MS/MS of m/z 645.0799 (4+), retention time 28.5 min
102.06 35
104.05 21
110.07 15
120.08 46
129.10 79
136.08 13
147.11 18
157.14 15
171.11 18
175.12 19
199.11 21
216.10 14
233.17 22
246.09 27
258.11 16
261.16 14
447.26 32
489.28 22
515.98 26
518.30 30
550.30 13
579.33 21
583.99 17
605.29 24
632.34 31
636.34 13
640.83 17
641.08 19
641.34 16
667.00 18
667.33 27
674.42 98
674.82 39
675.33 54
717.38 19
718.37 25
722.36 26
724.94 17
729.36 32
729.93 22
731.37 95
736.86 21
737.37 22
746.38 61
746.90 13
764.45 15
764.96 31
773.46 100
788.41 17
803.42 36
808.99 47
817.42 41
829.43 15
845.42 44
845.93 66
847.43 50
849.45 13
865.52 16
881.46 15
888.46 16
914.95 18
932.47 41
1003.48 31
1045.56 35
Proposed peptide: SEKTM(ox)QEKLAGELLDAANNAGGSVK, probability 0.90
Modified residues: oxidation on M5 | Molecular formula: C106H181N31O41S | Calculated mass: 2576.2752 Da | Mass error: +5.9 ppm | Bond coverage: 10 of 24 | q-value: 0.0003 | Stretches of unproven order: S1-E12, G21-V24
Ion assignments: E immonium at 102.06, M immonium at 104.05, y1-H2O at 129.10, y1 at 147.11, int(AGE) at 258.11, y5 at 447.26, y6 at 518.30, y7 at 632.34, parent-NH3++++ at 640.83, parent-NH3++++ isotope at 641.08, b12++ at 674.82, b13-H2O++ at 722.36, y8-NH3 at 729.36, b13++ at 731.37, y8 at 746.38, y9 at 817.42, b15++ at 845.42, y10 at 888.46, y11 at 1003.48

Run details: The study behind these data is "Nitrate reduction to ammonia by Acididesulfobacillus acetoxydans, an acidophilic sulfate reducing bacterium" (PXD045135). Source species: Acididesulfobacillus acetoxydans. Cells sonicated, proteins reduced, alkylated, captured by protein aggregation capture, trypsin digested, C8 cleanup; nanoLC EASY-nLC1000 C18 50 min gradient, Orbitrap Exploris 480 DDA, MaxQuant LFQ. The sample: strain: DSM 29876; material: cells; medium: anoxic basal medium with glycerol and yeast extract; time: mid-exponential phase; treatment: sulfate as electron acceptor (20 mM sulfate). Digestion of the proteins employed trypsin. Mass spectrometer: Orbitrap Exploris 480. Fragmentation method: HCD.